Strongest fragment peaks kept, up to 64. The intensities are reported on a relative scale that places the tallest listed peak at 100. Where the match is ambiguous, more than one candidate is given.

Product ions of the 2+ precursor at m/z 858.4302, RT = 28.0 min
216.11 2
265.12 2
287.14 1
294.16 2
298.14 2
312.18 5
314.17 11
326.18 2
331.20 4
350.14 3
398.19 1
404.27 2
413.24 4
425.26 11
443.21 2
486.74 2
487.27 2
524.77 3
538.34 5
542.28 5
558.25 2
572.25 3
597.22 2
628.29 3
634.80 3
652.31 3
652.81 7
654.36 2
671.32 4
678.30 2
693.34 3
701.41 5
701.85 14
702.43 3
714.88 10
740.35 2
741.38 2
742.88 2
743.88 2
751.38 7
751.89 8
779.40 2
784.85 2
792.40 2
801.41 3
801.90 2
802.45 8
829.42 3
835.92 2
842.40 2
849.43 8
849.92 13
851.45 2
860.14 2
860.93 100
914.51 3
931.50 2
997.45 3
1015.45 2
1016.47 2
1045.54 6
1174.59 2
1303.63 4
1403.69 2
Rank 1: DVVVEENETYIIHR (0.99)
Modified residues: none; Molecular formula: C75H118N20O26; Theoretical neutral mass: 1714.8526 Da; Precursor mass error: -3.9 ppm; Share of listed intensity explained: 41%; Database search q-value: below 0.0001; Precursor neutral mass: 1714.846 Da
Ion assignments:
216.11 2 none
265.12 2 none
287.14 1 none
294.16 2 none
298.14 2 none
312.18 5 y2
314.17 11 b3
326.18 2 none
331.20 4 none
350.14 3 none
398.19 1 none
404.27 2 none
413.24 4 b4
425.26 11 y3
443.21 2 none
486.74 2 none
487.27 2 none
524.77 3 none
538.34 5 y4
542.28 5 b5
558.25 2 none
572.25 3 none
597.22 2 none
628.29 3 none
634.80 3 none
652.31 3 y10++
652.81 7 none
654.36 2 none
671.32 4 b6
678.30 2 none
693.34 3 y11-NH3++
701.41 5 y5
701.85 14 y11++
702.43 3 none
714.88 10 none
740.35 2 none
741.38 2 none
742.88 2 y12-NH3++
743.88 2 none
751.38 7 y12++
751.89 8 y12++ 13C
779.40 2 none
784.85 2 none
792.40 2 y13-NH3++
801.41 3 none
801.90 2 none
802.45 8 y6
829.42 3 none
835.92 2 none
842.40 2 none
849.43 8 precursor-H2O++
849.92 13 precursor-NH3++
851.45 2 none
860.14 2 none
860.93 100 none
914.51 3 none
931.50 2 y7
997.45 3 b9-H2O
1015.45 2 b9
1016.47 2 none
1045.54 6 y8
1174.59 2 y9
1303.63 4 y10
1403.69 2 none

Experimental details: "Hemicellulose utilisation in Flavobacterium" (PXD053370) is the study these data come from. The sample derives from Flavobacterium sp. F52. Recorded for this sample: strain: DSM2064 (UW101); material: whole cells; medium: minimal A medium with glucose. Proteins were digested with trypsin. MS used: Orbitrap Fusion.